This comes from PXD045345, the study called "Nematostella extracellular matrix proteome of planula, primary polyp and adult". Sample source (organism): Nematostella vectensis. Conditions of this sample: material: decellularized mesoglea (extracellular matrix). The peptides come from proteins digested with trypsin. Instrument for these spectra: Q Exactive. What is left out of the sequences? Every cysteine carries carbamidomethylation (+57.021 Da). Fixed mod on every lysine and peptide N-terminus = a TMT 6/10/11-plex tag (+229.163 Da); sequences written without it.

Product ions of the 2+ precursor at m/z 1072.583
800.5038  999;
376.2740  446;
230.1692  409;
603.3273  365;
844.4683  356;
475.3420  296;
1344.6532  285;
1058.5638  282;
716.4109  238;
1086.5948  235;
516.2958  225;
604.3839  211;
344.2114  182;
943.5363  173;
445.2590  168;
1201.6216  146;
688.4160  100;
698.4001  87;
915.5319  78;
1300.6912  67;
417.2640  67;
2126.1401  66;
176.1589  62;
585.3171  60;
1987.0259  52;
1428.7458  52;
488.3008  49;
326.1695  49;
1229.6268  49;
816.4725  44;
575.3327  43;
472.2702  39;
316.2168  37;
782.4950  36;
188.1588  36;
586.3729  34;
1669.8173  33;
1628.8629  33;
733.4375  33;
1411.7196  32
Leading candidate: NTASIQVDGNDPVEVK [almost certain, 99%]
Modified residues: only the fixed ones; Chemical formula: C86[13C]8H156N22[15N]2O32; Share of listed intensity explained: 95%; Cleavages seen: 13 of 15; Organism: Nematostella vectensis; Measured neutral mass: 2143.151 Da; Order taken from the database: G9-N10, P12-V13
Peak annotations:
800.5038  999 <y5+>;
376.2740  446 <y1+>;
230.1692  409 <cleaved tag>;
603.3273  365 <b4+>;
844.4683  356 <b6+>;
475.3420  296 <y2+>;
1344.6532  285 <b11+>;
1058.5638  282 <b8+>;
716.4109  238 <b5+>;
1086.5948  235 <y8+>;
516.2958  225 <b3+>;
604.3839  211 <y3+>;
344.2114  182 <b1+>;
943.5363  173 <b7+>;
445.2590  168 <b2+>;
1201.6216  146 <y9+>;
688.4160  100 <a5+>;
698.4001  87 <b5-H2O+>;
915.5319  78 <y6+>;
1300.6912  67 <y10+>;
417.2640  67 <a2+>;
2126.1401  66 <unassigned>;
176.1589  62 <unassigned>;
585.3171  60 <b4-H2O+>;
1987.0259  52 <unassigned>;
1428.7458  52 <y11+>;
488.3008  49 <a3+>;
326.1695  49 <int(PVE)>;
1229.6268  49 <b10+>;
816.4725  44 <a6+>;
575.3327  43 <a4+>;
472.2702  39 <unassigned>;
316.2168  37 <a1+>;
782.4950  36 <y5-H2O+>;
188.1588  36 <unassigned>;
586.3729  34 <y3-H2O+>;
1669.8173  33 <b14+>;
1628.8629  33 <y13+>;
733.4375  33 <unassigned>;
1411.7196  32 <y11-NH3+>